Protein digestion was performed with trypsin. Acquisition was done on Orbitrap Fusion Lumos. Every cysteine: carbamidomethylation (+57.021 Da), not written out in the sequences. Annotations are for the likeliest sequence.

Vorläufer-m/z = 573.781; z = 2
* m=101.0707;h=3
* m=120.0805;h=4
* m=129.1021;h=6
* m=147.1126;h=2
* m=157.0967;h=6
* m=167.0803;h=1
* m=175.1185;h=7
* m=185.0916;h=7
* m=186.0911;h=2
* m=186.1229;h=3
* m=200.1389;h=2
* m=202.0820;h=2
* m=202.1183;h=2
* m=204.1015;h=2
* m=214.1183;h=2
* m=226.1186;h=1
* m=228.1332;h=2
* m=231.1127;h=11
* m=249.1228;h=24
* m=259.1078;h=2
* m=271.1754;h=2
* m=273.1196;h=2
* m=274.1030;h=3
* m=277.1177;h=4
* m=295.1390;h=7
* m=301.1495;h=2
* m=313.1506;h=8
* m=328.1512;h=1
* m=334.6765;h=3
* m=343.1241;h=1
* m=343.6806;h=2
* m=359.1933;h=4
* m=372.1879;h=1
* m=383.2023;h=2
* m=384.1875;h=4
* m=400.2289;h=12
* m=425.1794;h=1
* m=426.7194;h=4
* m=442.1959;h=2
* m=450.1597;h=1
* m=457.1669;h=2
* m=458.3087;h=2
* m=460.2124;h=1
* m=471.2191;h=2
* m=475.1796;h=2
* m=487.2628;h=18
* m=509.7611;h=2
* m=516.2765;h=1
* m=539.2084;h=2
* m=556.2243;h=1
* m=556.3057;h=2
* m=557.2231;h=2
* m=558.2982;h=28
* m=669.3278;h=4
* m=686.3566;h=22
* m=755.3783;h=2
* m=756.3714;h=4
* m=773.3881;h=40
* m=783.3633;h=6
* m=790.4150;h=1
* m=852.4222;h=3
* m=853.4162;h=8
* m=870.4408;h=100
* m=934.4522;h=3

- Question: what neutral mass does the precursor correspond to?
  (m/z − 1.00728) × 2 = 1145.547 Da.

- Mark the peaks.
  m/z 175.1185: y1+ +R
m/z 400.2289: y3+ +PQ
m/z 487.2628: y4+ +S
m/z 558.2982: y5+ +A
m/z 686.3566: y6+ +Q
m/z 343.6806: y6++
m/z 773.3881: y7+ +S
m/z 870.4408: y8+ +P
m/z 277.1177: b2+ +EF
m/z 383.2023: y3-NH3+
m/z 669.3278: y6-NH3+
m/z 334.6765: y6-H2O++
m/z 755.3783: y7-H2O+
m/z 852.4222: y8-H2O+
m/z 853.4162: y8-NH3+
m/z 426.7194: y8-H2O++
m/z 259.1078: b2-H2O+
m/z 249.1228: a2+
m/z 157.0967: int. PS-CO
m/z 167.0803: int. PS-H2O
m/z 185.0916: int. PS
m/z 226.1186: int. PQ
m/z 295.1390: int. PSQ-H2O
m/z 313.1506: int. PSQ
m/z 384.1875: int. PSQA
m/z 471.2191: int. PSQAS
m/z 101.0707: Q immonium
m/z 120.0805: F immonium

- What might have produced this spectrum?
  EFPSQASPQR, 99%

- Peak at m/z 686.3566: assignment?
  Identity of m/z 686.3566: y6+ - the last 6 residues (QASPQR), charge 1+.